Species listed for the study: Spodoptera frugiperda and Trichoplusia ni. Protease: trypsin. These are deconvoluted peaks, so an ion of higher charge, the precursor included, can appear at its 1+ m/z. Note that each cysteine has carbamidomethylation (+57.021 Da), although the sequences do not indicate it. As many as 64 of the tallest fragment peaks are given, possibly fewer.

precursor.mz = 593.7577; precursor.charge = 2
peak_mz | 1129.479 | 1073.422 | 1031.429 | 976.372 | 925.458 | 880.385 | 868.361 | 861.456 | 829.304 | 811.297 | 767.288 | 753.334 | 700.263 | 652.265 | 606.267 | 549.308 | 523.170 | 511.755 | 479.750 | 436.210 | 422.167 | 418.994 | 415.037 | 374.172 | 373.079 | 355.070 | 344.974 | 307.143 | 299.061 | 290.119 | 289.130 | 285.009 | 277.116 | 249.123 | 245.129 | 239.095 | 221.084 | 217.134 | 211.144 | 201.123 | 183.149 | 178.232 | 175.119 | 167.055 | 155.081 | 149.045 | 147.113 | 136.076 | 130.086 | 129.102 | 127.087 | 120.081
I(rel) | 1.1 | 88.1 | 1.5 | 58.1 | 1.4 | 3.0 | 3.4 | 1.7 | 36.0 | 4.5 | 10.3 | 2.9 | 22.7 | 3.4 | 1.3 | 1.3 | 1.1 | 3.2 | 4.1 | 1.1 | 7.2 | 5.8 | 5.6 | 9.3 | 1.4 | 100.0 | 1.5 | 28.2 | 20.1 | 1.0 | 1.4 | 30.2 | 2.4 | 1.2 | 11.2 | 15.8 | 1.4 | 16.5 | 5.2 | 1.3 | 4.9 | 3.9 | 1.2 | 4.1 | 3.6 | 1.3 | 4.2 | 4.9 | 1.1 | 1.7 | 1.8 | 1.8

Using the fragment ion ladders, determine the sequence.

In neutral form, the 2+ precursor at m/z 593.7577 has a mass of 1185.501 Da.

y ions read from the C-terminal end; the starting point is water plus a proton (19.018):
y1 147.113: +128.095 = K
y2 307.143: +160.030 = C(+57.02)
y3 422.167: +115.024 = D
y5 700.263: +278.096 = perhaps D + Y, or F + M (order unknown)
y6 829.304: +129.041 = E
y7 976.372: +147.068 = F
y8 1073.422: +97.050 = P
Step from the last y ion to MH+: 113.09 = L/I

So far the sequence reads LPFE[278.096 Da]DCK, with masses in place of the unread parts. L is written for L/I.

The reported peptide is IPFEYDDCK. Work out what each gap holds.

278.096 = YD (calculated 278.090)
The peptide's calculated mass is 1185.501 Da.

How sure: 99%
Assignments: 120.08 [imm. F] | 129.10 [y1-H2O+] | 130.09 [y1-NH3+] | 136.08 [imm. Y] | 147.11 [y1+] | 183.15 [a2+] | 211.14 [b2+] | 217.13 [internal PF-CO] | 245.13 [internal PF] | 289.13 [y2-H2O+] | 290.12 [y2-NH3+] | 307.14 [y2+] | 374.17 [internal PFE] | 422.17 [y3+] | 523.17 [internal EYDD] | 652.27 [internal PFEYD] | 700.26 [y5+] | 767.29 [internal PFEYDD] | 811.30 [y6-H2O+] | 829.30 [y6+] | 976.37 [y7+] | 1073.42 [y8+]